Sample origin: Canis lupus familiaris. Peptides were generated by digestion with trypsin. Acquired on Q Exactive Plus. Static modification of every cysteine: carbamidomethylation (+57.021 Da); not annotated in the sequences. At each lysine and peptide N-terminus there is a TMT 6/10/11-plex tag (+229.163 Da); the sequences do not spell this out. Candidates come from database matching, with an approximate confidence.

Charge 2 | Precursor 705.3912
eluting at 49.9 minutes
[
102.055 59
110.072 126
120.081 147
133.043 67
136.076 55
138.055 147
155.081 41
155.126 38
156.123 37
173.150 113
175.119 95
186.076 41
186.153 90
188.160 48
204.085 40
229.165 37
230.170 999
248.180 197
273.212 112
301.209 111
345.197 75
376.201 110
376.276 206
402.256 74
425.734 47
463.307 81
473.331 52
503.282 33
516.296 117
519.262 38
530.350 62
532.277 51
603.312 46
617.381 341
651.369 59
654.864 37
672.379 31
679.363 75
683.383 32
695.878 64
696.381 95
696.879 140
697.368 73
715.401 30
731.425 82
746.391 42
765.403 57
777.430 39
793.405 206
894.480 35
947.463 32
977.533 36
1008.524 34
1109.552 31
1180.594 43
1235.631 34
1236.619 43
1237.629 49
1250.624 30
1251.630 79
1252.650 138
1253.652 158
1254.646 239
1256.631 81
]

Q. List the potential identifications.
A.
1) ATNYNPGSK [99%]

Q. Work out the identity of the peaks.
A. 136.076 = imm Y; 230.170 = cleaved tag; 273.212 = a1; 301.209 = b1; 376.276 = y1; 402.256 = b2; 463.307 = y2; 516.296 = b3; 617.381 = y4; 651.369 = a4; 679.363 = b4; 696.381 = precursor-H2O^2+; 696.879 = precursor-NH3^2+; 731.425 = y5; 793.405 = b5; 894.480 = y6; 947.463 = b7; 1008.524 = y7

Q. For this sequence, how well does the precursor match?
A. Expected m/z 705.3931; deviation -2.7 ppm.

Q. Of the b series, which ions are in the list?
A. b1, b2, b3, b4, b5 and b7.